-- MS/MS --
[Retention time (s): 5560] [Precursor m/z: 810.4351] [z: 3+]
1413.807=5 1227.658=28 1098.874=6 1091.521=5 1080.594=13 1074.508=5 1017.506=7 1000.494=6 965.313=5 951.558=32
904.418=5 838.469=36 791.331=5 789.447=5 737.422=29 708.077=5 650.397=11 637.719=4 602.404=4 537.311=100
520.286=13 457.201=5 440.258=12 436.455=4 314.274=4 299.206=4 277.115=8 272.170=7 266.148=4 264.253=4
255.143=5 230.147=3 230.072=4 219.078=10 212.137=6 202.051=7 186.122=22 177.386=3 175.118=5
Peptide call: AM(ox)TKDNNLLGKFELTSIPPAPR
P(correct): 99%
Lower-ranked matches: none in contention
Modifications: oxidation on M2
Formula: C107H177N29O33S
Calculated mass: 2428.2784 Da
Mass error: +2.1 ppm
Intensity explained: 84%
Protein: Heat shock 70 kDa protein cognate 4 (A0A8R2A6W2)
Precursor neutral mass: 2428.283 Da
Peak identities: 175.12 (y_1); 186.12 (GK internal); 212.14 (TK-H2O internal); 219.08 (b_2); 230.15 (TK internal); 255.14 (y_2-NH3); 266.15 (PPA internal); 272.17 (y_2); 277.12 (FE internal); 299.21 (LGK internal); 440.26 (y_4); 457.20 (DNNL internal); 520.29 (y_5-NH3); 537.31 (y_5); 650.40 (y_6); 737.42 (y_7); 791.33 (b_7); 838.47 (y_8); 904.42 (b_8); 951.56 (y_9); 1017.51 (b_9); 1074.51 (b_10); 1080.59 (y_10); 1227.66 (y_11)

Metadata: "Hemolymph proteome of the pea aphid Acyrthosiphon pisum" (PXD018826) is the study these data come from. The sample was prepared from Acyrthosiphon pisum. The study asks whether facultative bacterial symbionts of the pea aphid affect phenoloxidase, a key innate immune enzyme, in hemolymph under normal and stressed conditions. For the proteomics part, cell-free hemolymph pooled from adults of one aphid clone was separated on 2D gels and major spots were identified by LC-MS/MS. Recorded for this sample: strain: LL01; material: hemolymph; extract: hemolymph supernatant, 2D gel spot, trypsin digest; fraction: 2D gel spot 7. Proteolytic enzyme: trypsin. Mass spectrometer: Q Exactive.